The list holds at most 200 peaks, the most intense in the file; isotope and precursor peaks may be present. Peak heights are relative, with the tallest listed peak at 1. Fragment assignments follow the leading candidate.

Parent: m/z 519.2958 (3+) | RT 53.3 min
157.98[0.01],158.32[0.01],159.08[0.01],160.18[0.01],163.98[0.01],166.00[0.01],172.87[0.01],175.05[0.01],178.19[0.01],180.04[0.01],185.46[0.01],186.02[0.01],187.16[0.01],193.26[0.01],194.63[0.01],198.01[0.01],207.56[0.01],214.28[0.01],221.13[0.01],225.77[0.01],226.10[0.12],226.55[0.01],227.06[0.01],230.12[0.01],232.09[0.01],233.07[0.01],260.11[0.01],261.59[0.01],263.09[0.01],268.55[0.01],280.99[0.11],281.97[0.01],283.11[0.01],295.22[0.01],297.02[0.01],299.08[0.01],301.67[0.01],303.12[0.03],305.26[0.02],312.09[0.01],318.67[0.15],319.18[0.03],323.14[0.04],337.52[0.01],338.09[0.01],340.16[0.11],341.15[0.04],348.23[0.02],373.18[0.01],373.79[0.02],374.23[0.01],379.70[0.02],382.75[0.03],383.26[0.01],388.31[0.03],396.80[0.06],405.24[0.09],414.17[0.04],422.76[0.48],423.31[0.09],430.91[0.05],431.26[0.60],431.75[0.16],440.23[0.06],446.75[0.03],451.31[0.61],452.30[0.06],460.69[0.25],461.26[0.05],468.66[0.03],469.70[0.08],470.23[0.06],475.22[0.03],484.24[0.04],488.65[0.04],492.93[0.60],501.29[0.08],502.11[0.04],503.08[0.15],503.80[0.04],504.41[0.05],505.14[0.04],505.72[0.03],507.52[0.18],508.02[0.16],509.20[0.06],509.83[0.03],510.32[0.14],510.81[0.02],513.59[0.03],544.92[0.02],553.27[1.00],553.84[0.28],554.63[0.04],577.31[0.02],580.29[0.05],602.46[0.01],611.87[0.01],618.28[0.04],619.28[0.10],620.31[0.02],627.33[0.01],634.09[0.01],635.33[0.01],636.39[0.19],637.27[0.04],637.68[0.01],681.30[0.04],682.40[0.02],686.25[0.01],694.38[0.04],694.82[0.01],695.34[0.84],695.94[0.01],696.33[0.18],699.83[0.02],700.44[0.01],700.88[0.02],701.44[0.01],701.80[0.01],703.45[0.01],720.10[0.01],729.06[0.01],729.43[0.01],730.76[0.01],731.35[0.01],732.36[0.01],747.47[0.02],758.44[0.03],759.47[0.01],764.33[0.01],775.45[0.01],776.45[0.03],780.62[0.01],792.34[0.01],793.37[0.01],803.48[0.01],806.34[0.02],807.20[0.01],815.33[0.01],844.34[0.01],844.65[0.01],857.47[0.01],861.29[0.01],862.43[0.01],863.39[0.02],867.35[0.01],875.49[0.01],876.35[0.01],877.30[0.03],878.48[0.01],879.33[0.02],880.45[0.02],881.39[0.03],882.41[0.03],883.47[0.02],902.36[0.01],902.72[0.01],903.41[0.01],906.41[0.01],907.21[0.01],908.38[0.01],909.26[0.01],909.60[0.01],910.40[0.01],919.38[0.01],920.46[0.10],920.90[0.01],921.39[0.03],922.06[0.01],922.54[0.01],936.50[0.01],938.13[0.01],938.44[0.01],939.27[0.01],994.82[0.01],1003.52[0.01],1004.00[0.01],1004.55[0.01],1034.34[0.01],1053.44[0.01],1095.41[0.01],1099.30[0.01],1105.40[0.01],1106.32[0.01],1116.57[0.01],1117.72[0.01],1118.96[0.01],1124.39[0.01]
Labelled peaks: y1 = 451.31, y1++ = 226.10, y3 = 636.39, y3++ = 318.67, y4++ = 382.75, y5++ = 431.26, b2 = 580.29, b3 = 695.34, b4++ = 396.80, b5 = 920.46, b5++ = 460.69, b7++ = 553.27, y3-NH3 = 619.28, a1 = 405.24, y1 isotope = 452.30, y3-NH3 isotope = 620.31, y3 isotope = 637.27
Plausible peptides:
#1 [+304.2071]-QFDPQNAK[+304.2071] [almost certain, 99%]
Chemical formula: C57[13C]14H112N14[15N]4O20
Monoisotopic mass: 1554.8651 Da
Share of listed intensity explained: 46%
Backbone bonds with an ion: 5 of 7
Species: Streptomyces formicae
Precursor neutral mass: 1554.866 Da

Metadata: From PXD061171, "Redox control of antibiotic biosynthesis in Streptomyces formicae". organism=Streptomyces formicae. Sample conditions: material: whole-cell biomass; medium: SFM agar; time: 5 days growth. The protein sample was treated with trypsin for digestion. Peptides were fragmented with CID and the spectra were recorded on Orbitrap Eclipse. MS2 resolution: low (0.5 m/z tolerance).